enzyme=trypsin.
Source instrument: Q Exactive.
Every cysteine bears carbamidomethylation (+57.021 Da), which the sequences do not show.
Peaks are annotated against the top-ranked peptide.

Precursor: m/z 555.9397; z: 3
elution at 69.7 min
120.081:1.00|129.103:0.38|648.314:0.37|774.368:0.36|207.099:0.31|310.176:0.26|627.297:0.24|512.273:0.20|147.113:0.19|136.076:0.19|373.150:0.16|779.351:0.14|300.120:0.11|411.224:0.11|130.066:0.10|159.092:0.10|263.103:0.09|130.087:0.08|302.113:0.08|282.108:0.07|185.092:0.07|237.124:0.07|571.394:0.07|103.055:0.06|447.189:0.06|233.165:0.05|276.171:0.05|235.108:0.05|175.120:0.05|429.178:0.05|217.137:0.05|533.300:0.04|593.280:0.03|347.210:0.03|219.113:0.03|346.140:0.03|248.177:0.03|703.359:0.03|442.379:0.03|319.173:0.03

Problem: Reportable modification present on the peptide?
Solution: No modifications to list.

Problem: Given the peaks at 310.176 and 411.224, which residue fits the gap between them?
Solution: For a gap of 101.048, the match is threonine (T), with residue mass 101.048.

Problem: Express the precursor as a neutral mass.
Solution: 1664.797 Da, found by subtracting 1.00728 from the m/z and multiplying the difference by 3.

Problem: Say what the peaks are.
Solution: Imm-F 120.081; y1-H2O 129.103; b5 648.314; y6 774.368; y2 310.176; y5 627.297; y4 512.273; y1 147.113; Imm-Y 136.076; int. AWD 373.150; b6 779.351; y3 411.224; Imm-W 159.092; int. FD 263.103; y1-NH3 130.087; int. WD 302.113; b2 276.171; int. FD-CO 235.108; b3 347.210; int. FA 219.113; a2 248.177

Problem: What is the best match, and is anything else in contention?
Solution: KFAWDMLFDTTYK
Probability correct: 0.99
Alternatives: none in contention

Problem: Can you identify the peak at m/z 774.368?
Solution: m/z 774.368 corresponds to y6, i.e. the last 6 residues (FDTTYK), charge 1+.

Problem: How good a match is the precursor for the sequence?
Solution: The m/z should be 555.9376 in theory, so the error is +3.8 ppm.

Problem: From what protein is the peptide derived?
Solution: Major surface protein (FUT82_13720, A0AAE6IVI7, Treponema phagedenis), residues 410 to 422 (shared; other genes: 1).

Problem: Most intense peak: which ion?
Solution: m/z 120.081 is labelled Imm-F, which refers to the immonium ion of phenylalanine.